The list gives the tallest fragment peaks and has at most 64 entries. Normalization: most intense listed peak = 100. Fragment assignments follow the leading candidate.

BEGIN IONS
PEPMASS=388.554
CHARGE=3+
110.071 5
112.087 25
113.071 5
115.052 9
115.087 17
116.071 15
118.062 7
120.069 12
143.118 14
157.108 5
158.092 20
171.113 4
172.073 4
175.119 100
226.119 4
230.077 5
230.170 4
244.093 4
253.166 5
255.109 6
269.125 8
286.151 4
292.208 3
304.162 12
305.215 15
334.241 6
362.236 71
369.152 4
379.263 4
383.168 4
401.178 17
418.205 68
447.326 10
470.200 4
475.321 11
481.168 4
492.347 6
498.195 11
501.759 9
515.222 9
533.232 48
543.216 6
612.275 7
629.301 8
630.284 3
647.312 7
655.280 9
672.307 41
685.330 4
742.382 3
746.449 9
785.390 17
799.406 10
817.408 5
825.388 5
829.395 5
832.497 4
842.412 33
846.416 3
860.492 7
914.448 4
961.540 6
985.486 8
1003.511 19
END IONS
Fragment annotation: 175.12 is y1 | 304.16 is y2 | 418.21 is y3 | 533.23 is y4 | 362.24 is b1 | 475.32 is b2 | 746.45 is b4 | 860.49 is b5 | 157.11 is y1-H2O | 158.09 is y1-NH3 | 286.15 is y2-H2O | 401.18 is y3-NH3 | 515.22 is y4-H2O | 672.31 is y5-NH3 | 785.39 is y6-NH3 | 334.24 is a1 | 447.33 is a2 | 832.50 is a5 | 230.08 is int DN | 244.09 is int NE | 112.09 is imm. R-NH3 | 305.22 is cleaved tag
Putative peptide: (tmtpro)-GIRDNER [99%]
Cleavages seen: 6 of 6 | Measured neutral mass: 1162.640 Da | Stretches of unproven order: none

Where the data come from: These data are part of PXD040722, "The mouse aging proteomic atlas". The sample comes from Mus musculus. Experimental condition: strain: C57BL/6J; genotype: wild type; mixed in run: ages 6, 15, 24 and 30 months. The enzyme used for digestion was trypsin. The mass spectrometer used for acquisition was Orbitrap Fusion Lumos.